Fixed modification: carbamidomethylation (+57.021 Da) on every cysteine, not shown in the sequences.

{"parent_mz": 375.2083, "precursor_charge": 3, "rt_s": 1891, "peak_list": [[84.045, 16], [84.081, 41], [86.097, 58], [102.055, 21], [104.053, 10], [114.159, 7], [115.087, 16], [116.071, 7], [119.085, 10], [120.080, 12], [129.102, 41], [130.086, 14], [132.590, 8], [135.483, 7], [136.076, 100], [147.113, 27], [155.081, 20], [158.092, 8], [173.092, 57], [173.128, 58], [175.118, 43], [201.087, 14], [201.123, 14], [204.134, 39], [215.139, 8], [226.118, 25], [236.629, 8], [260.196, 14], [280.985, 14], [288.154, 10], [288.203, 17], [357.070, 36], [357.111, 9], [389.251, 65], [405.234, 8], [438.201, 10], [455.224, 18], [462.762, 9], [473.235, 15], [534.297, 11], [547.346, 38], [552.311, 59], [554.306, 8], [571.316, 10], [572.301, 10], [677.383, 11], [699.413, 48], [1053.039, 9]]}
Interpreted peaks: y1 (175.118) | y2 (288.203) | y3 (389.251) | y4 (552.311) | b4 (473.235) | b5 (572.301) | y1-NH3 (158.092) | y4-H2O (534.297) | b2-NH3 (226.118) | b4-H2O (455.224) | E-H2O immonium (84.045) | K-NH3 immonium (84.081) | L/I immonium (86.097) | E immonium (102.055) | Y immonium (136.076)
Peptide: KNETVYTIR, high, 99%
Modified residues: none
Molecular formula: C49H82N14O16
Error: -0.2 ppm
Cleavages seen: 5 of 8
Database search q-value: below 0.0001
Protein match: Zinc metalloprotease (BATR1942_06080, A0ABN3Z993)
Protein positions: 49-57
Species: Bacillus atrophaeus
Precursor neutral mass: 1122.603 Da

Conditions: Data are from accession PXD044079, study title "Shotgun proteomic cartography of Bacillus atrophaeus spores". The sample was taken from Bacillus atrophaeus ATCC 9372. Sample conditions: strain: ATCC 9372; material: spores; extract: SDS-PAGE single band, trypsin digest. Proteins were proteolysed with trypsin. Data were collected on Q Exactive HF.